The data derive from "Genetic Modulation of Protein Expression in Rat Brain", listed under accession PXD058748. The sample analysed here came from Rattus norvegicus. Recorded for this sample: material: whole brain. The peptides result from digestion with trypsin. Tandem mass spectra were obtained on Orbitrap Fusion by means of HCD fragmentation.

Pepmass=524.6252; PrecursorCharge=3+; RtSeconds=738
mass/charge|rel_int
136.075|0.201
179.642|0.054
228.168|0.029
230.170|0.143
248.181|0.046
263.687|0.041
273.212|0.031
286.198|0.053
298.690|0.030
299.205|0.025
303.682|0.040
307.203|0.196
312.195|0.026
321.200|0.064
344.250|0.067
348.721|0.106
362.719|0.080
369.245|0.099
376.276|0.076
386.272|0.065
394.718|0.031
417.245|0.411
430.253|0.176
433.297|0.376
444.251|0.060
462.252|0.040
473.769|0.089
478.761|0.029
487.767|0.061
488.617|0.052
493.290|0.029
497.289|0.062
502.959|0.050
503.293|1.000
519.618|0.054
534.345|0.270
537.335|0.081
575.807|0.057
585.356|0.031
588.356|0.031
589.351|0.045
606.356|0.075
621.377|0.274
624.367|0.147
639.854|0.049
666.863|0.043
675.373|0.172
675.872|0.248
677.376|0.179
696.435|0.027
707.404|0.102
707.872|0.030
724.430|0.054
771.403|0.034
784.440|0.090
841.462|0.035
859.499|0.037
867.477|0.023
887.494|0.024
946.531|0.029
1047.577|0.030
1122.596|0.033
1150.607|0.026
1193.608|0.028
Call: (tmt)-RPASM(ox)YSTGK(tmt) - 99%
Molecular formula: C62[13C]8H116N16[15N]2O20S
Error: -0.3 ppm
Bonds covered: 7 of 9
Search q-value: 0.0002
Species: Rattus norvegicus
Precursor neutral mass: 1570.854 Da
Ions assigned: 503.293 precursor-CH4SO+++ | 433.297 y2 | 621.377 y4 | 534.345 y3 | 136.075 Imm-Y | 624.367 b4-NH3 | 230.170 intact tag | 784.440 y5 | 537.335 b3-NH3 | 376.276 y1 | 386.272 b1 | 321.200 b4++ | 724.430 b5-CH4SO | 771.403 b5-NH3 | 1122.596 y9-CH4SO | 394.718 b5++ | 312.195 b4-H2O++ | 887.494 b6-CH4SO | 867.477 y6-CH4SO